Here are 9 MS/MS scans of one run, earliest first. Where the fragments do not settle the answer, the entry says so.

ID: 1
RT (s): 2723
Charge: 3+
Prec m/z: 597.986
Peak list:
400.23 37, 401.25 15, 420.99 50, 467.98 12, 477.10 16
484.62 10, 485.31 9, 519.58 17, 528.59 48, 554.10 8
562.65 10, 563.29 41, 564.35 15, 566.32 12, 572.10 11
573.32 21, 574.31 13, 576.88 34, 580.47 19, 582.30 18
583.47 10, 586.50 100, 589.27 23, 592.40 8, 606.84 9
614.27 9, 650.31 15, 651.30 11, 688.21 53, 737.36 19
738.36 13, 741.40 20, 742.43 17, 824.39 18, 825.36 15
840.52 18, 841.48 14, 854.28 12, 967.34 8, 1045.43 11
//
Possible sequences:
1. [+229.1629]-TEIPAVQSSSYPQR [99%]
Ions assigned: y3 = 400.23 | y4 = 563.29 | y5 = 650.31 | y6 = 737.36 | y7 = 824.39 | b3 = 573.32 | b5 = 741.40 | b6 = 840.52 | b6^2+ = 420.99 | b8^2+ = 528.59 | b9^2+ = 572.10 | y4 13C = 564.35

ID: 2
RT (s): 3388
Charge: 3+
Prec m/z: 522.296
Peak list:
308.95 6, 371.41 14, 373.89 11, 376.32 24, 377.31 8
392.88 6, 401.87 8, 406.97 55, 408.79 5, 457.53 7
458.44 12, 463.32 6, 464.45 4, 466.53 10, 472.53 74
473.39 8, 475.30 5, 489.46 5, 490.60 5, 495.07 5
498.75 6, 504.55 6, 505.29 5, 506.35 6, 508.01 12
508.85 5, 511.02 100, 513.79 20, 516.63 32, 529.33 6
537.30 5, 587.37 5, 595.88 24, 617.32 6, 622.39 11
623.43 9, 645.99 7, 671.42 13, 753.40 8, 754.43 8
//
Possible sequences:
1. [+229.1629]-AHGM[+15.9949]VAMVFK[+229.1629] [90%]
Ions assigned: y1 = 376.32 | y3 = 622.39 | y4 = 753.40 | b5^2+ = 371.41 | b6^2+ = 406.97 | b7^2+ = 472.53 | y2-18 = 505.29 | y2-17 = 506.35 | parent-18^3+ = 516.63 | y1 13C = 377.31

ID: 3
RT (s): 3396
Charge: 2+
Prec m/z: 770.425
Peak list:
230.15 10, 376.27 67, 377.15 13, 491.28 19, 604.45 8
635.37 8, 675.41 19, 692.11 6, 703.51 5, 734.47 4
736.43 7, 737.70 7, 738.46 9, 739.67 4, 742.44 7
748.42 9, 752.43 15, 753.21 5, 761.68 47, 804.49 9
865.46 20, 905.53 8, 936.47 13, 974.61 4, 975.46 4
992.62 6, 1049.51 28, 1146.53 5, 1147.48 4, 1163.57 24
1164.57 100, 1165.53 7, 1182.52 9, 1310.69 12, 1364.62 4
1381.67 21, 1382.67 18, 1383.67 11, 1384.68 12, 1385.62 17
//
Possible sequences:
1. [+229.1629]-FNGSTEALDK[+229.1629] [99%]
Ions assigned: y1 = 376.27 | y3 = 604.45 | y4 = 675.41 | y5 = 804.49 | y6 = 905.53 | y7 = 992.62 | y9 = 1163.57 | b4 = 635.37 | b5 = 736.43 | b6 = 865.46 | b7 = 936.47 | b9 = 1164.57 | y7-18 = 974.61 | y7-17 = 975.46 | y2 or b2 = 491.28 | b8 or y8 = 1049.51 | parent-18^2+ = 761.68 | b9 13C = 1165.53

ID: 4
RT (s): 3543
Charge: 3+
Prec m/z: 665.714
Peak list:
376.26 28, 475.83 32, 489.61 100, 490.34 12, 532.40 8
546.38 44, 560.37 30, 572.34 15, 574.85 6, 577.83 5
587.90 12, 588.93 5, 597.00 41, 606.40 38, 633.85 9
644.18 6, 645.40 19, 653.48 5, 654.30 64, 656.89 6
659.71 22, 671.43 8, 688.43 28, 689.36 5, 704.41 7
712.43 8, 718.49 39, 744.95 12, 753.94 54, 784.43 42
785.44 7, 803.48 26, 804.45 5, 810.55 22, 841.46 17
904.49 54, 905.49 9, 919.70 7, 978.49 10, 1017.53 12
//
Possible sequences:
1. [+229.1629]-QTLPDGHLTDQALK[+229.1629] [99%]
Ions assigned: y1 = 376.26 | y3 = 560.37 | y4 = 688.43 | y5 = 803.48 | y6 = 904.49 | y7 = 1017.53 | y8^2+ = 577.83 | y9^2+ = 606.40 | y11^2+ = 712.43 | b3 = 572.34 | b5 = 784.43 | b6 = 841.46 | b7 = 978.49 | b7^2+ = 489.61 | b8^2+ = 546.38 | b9^2+ = 597.00 | b10^2+ = 654.30 | b11^2+ = 718.49 | b12^2+ = 753.94 | y4-17 = 671.43 | b9-18^2+ = 587.90 | b10-18^2+ = 645.40 | b12-18^2+ = 744.95 | b13^2+ or y13-18^2+ = 810.55 | parent-18^3+ = 659.71 | y4 13C = 689.36 | y5 13C = 804.45 | y6 13C = 905.49

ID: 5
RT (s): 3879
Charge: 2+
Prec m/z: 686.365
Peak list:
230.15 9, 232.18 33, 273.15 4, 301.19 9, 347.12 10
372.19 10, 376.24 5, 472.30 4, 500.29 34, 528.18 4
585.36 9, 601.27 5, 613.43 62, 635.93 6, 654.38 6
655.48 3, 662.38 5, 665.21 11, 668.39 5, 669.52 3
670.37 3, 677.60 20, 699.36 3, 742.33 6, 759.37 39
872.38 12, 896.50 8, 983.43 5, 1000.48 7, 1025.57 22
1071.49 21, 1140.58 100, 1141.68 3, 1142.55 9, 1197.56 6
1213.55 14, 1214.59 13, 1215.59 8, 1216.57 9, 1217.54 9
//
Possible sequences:
1. [+229.1629]-AAQLPWEDGR [99%]
Ions assigned: y2 = 232.18 | y3 = 347.12 | y5 = 662.38 | y6 = 759.37 | y7 = 872.38 | y8 = 1000.48 | y9 = 1071.49 | b1 = 301.19 | b2 = 372.19 | b3 = 500.29 | b4 = 613.43 | b6 = 896.50 | b7 = 1025.57 | b8 = 1140.58 | b9 = 1197.56 | y6-17 = 742.33 | y8-17 = 983.43 | a1 = 273.15 | a3 = 472.30 | a4 = 585.36 | parent-18^2+ = 677.60 | b8 13C = 1141.68

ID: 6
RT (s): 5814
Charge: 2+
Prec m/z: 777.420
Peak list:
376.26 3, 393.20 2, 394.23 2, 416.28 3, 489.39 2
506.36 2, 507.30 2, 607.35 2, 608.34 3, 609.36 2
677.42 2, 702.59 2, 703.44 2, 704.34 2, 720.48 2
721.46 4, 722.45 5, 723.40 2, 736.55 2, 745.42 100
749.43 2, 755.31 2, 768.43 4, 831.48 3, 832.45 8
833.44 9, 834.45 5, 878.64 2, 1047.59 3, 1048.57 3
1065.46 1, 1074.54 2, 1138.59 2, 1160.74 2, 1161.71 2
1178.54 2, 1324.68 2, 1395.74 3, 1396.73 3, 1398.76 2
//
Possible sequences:
1. [+229.1629]-ADM[+15.9949]LEMELK[+229.1629] [90%]
Ions assigned: y1 = 376.26 | y2 = 489.39 | y7 = 1138.59 | b2 = 416.28 | b7 = 1065.46 | b8 = 1178.54 | b7-18 = 1047.59 | parent-18^2+ = 768.43

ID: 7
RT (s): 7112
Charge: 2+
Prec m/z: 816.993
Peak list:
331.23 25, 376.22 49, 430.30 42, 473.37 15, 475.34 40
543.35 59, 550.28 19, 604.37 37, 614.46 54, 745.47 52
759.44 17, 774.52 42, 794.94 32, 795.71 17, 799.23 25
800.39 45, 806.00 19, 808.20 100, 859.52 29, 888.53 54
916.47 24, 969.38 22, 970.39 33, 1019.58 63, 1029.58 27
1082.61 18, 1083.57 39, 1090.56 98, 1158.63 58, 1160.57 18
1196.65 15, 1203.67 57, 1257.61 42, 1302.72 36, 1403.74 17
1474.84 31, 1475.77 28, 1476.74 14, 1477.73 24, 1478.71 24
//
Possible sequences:
1. [+229.1629]-TVIAMNGIEVK[+229.1629] [99%]
Ions assigned: y1 = 376.22 | y2 = 475.34 | y3 = 604.37 | y5 = 774.52 | y6 = 888.53 | y7 = 1019.58 | y8 = 1090.56 | y9 = 1203.67 | y10 = 1302.72 | b1 = 331.23 | b2 = 430.30 | b3 = 543.35 | b4 = 614.46 | b5 = 745.47 | b6 = 859.52 | b7 = 916.47 | b8 = 1029.58 | b9 = 1158.63 | b10 = 1257.61 | parent-18^2+ = 808.20

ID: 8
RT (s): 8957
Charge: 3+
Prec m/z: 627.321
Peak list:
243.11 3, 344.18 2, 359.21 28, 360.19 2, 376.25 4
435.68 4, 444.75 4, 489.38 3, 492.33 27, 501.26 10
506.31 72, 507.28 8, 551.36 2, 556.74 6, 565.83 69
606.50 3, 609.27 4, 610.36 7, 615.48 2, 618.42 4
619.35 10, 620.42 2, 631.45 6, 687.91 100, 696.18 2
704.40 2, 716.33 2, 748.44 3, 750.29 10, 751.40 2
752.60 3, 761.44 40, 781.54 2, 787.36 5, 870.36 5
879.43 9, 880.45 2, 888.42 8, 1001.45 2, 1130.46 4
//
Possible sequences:
1. [+229.1629]-NDQEATLEMLFPSR [99%]
Ions assigned: y3 = 359.21 | y4 = 506.31 | y5 = 619.35 | y6 = 750.29 | y7 = 879.43 | b1 = 344.18 | b4 = 716.33 | b5 = 787.36 | b6 = 888.42 | b7 = 1001.45 | b7^2+ = 501.26 | b8 = 1130.46 | b8^2+ = 565.83 | b9^2+ = 631.45 | b10^2+ = 687.91 | b11^2+ = 761.44 | b6-18 = 870.36 | b7-18^2+ = 492.33 | b8-18^2+ = 556.74 | y3 13C = 360.19 | y4 13C = 507.28 | y5 13C = 620.42 | y6 13C = 751.40 | y7 13C = 880.45

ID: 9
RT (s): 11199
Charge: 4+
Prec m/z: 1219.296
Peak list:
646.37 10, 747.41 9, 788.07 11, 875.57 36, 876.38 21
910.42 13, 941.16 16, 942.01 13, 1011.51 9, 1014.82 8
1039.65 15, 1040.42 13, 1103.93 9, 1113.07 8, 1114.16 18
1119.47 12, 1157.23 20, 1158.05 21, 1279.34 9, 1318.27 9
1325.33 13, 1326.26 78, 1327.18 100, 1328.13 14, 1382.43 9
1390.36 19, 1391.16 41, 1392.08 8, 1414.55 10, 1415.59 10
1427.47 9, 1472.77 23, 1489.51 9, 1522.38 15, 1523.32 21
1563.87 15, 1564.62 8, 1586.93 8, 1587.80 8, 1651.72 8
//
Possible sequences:
1. [+229.1629]-M[+15.9949]VVATYTC[+57.0215]DQC[+57.0215]GAETYQPIQSPTFMPLIM[+15.9949]C[+57.0215]PSQEC[+57.0215]QTNR [75%]
2. [+229.1629]-M[+15.9949]VVATYTC[+57.0215]DQC[+57.0215]GAETYQPIQSPTFM[+15.9949]PLIMC[+57.0215]PSQEC[+57.0215]QTNR [15%]
Ions assigned for the leading candidate: y9 = 1119.47 | y10 = 1279.34 | y14^2+ = 875.57 | y15^2+ = 941.16 | y19^2+ = 1157.23 | y22^2+ = 1326.26 | y23^2+ = 1390.36 | y25^2+ = 1522.38 | y26^2+ = 1586.93 | b4 = 646.37 | b5 = 747.41 | b6 = 910.42 | b7 = 1011.51 | b10 = 1414.55 | b21^2+ = 1325.33 | b10 13C = 1415.59

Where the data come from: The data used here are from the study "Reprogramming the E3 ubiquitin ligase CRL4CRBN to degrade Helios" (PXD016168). Sample source (organism): Homo sapiens. Proteolysis: trypsin. Spectra were recorded on Orbitrap Fusion Lumos using CID fragmentation. MS2 resolution: low (0.5 m/z tolerance).